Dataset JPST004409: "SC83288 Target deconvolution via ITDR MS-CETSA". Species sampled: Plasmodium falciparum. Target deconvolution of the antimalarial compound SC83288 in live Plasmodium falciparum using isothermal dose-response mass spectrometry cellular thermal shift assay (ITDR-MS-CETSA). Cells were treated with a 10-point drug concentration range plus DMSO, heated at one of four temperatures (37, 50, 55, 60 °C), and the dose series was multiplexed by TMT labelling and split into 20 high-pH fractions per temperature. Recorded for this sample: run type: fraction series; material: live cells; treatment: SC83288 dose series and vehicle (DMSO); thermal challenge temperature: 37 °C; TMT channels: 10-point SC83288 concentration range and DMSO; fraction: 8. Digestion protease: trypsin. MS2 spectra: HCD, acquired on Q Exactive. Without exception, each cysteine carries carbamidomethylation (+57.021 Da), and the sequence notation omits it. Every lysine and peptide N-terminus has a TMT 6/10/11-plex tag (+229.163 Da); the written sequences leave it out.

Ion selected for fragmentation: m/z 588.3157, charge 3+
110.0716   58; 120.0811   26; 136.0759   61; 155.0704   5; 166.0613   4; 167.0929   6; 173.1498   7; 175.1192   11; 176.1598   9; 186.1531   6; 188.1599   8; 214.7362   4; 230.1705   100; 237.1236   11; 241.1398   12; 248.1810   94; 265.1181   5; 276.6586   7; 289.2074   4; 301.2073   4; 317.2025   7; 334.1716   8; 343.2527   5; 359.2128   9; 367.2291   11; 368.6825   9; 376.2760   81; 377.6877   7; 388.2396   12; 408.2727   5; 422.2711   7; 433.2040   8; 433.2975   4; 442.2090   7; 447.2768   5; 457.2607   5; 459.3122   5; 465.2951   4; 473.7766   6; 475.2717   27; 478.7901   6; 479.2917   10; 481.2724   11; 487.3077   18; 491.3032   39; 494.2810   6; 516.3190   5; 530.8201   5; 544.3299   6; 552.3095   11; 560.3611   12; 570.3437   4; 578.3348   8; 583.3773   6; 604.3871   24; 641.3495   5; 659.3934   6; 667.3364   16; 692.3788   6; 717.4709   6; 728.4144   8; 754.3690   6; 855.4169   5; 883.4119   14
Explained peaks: 230.1705 intact tag | 376.2760 y1 | 136.0759 Imm-Y | 110.0716 Imm-H | 491.3032 y2 | 604.3871 y3 | 667.3364 b4 | 883.4119 b6 | 241.1398 b2++ | 367.2291 b1 | 481.2724 b2 | 552.3095 b3 | 368.6825 b5-H2O++ | 334.1716 b4++ | 433.2040 b6-H2O++ | 442.2090 b6++ | 276.6586 b3++ | 377.6877 b5++ | 717.4709 y4 | 754.3690 b5 | 855.4169 a6
Top hit: HNAN(deam)SEYLLDK - near certain, 99%
PTMs: deamidation on N4 | Elemental formula: C72[13C]8H125N17[15N]2O25 | Calculated mass: 1761.9303 Da | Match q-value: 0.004 | Protein: Uncharacterized protein (PF3D7_1301400, Q8IEJ2) | Species: Plasmodium falciparum